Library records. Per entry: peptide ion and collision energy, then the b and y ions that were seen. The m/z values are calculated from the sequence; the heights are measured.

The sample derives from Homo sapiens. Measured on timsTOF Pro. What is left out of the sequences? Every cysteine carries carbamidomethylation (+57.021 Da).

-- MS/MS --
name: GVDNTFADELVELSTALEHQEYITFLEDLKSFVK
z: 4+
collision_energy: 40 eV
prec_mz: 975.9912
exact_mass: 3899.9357
mass/charge	Relative	annotation
272.124	60	b3
386.167	16	b4
483.269	68	y8++
487.215	47	b5
539.811	37	y9++
634.283	100	b6
663.869	61	y11++
705.320	23	b7
721.461	29	y6
820.347	41	b8
836.488	38	y7
965.530	27	y8
999.023	38	y16++
1062.474	8	b10
1078.614	9	y9
1120.086	26	y18++
1150.040	37	b21++
1155.604	18	y19++
1206.128	8	y20++
1225.683	23	y10
1249.644	18	y21++
1288.114	57	b23++
1306.186	47	y22++
1326.730	32	y11
1370.708	8	y23++
1420.242	37	y24++
1476.784	12	y25++
1634.337	18	y28++

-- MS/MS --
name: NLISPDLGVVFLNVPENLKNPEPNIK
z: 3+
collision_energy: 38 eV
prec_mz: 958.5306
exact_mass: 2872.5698
mass/charge	Relative	annotation
341.218	64	b3
428.250	44	b4
471.293	9	y4
525.303	38	b5
583.830	56	y10++
697.388	46	y6
753.414	37	b7
810.436	21	b8
909.504	24	b9
939.526	9	y8
983.044	45	y17++
1008.572	35	b10
1061.089	49	y19++
1223.671	63	y22++
1267.187	100	y23++
1268.725	56	b12
1295.695	21	y11
1323.729	49	y24++
1392.748	8	y12

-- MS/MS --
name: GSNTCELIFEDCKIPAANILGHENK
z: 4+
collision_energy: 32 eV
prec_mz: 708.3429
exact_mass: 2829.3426
mass/charge	Relative	annotation
259.104	81	b3
261.156	59	y2
264.132	61	y4++
292.643	81	y5++
349.185	72	y6++
360.151	67	b4
390.198	54	y3
405.727	70	y7++
462.749	52	y8++
498.267	30	y9++
582.312	72	y11++
584.279	51	y5
638.854	75	y12++
697.363	43	y6
702.902	38	y13++
762.309	35	b7
782.917	96	y14++
810.447	29	y7
840.430	64	y15++
904.952	33	y16++
918.419	13	b16++
924.490	52	y8
978.486	32	y17++
995.527	67	y9
1035.028	96	y18++
1091.570	100	y19++
1163.617	30	y11

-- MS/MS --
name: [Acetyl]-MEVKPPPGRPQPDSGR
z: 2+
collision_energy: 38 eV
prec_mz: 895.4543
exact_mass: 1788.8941
mass/charge	Relative	annotation
319.172	100	y3
402.169	96	b3
531.252	54	y5
756.363	24	y7
821.423	76	b7
1034.545	91	b9
1260.644	67	y12
1471.736	20	b13

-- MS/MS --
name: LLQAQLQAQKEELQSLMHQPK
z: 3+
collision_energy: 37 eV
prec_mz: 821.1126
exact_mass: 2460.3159
mass/charge	Relative	annotation
355.234	76	b3
420.723	79	y7++
426.271	35	b4
484.753	55	y8++
509.283	40	y4
541.295	43	y9++
554.330	76	b5
640.324	29	y5
667.414	26	b6
734.385	61	y12++
747.420	26	b13++
753.408	10	y6
795.472	27	b7
798.414	66	y13++
811.449	52	b14++
833.933	55	y14++
840.440	24	y7
897.962	43	y15++
954.504	53	y16++
968.498	11	y8
994.568	100	b9
1054.052	90	y18++
1081.582	47	y9
1109.586	11	b19++
1118.081	65	y19++
1174.623	69	y20++
1339.667	38	y11
1467.762	23	y12

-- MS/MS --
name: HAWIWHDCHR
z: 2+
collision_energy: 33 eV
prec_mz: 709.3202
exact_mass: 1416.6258
mass/charge	Relative	annotation
395.183	100	b3
472.209	19	y3
508.267	90	b4
587.235	42	y4
694.346	51	b5
724.294	58	y5
910.374	93	y6
1023.458	92	y7
1209.537	78	y8
1280.574	76	y9

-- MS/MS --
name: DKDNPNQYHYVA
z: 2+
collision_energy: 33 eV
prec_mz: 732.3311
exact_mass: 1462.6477
mass/charge	Relative	annotation
359.156	47	b3
489.246	89	y4
652.309	100	y5
684.295	72	b6
894.410	19	y7
1112.476	100	b9
1220.533	19	y10

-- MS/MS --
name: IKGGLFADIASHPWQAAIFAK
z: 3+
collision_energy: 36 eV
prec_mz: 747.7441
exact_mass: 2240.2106
mass/charge	Relative	annotation
549.340	44	y5
620.377	7	y6
748.435	100	y7
882.465	36	b17++
886.960	41	y16++
934.515	25	y8
1000.523	91	y19++
1031.567	25	y9
1210.658	36	b12
1326.695	16	y12

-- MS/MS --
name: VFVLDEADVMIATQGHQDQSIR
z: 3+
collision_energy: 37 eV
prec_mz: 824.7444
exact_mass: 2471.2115
mass/charge	Relative	annotation
247.144	100	b2
288.203	42	y2
346.213	55	b3
442.223	33	y7++
459.297	39	b4
503.294	52	y4
585.286	73	y10++
620.805	39	y11++
742.867	43	y13++
746.379	32	y6
849.915	22	y15++
883.438	26	y7
885.434	32	y16++
940.460	24	y8
949.955	60	y17++
1007.468	59	y18++
1064.010	54	y19++
1113.545	11	y20++
1119.539	37	b10
1169.566	18	y10
1240.603	8	y11
1484.727	31	y13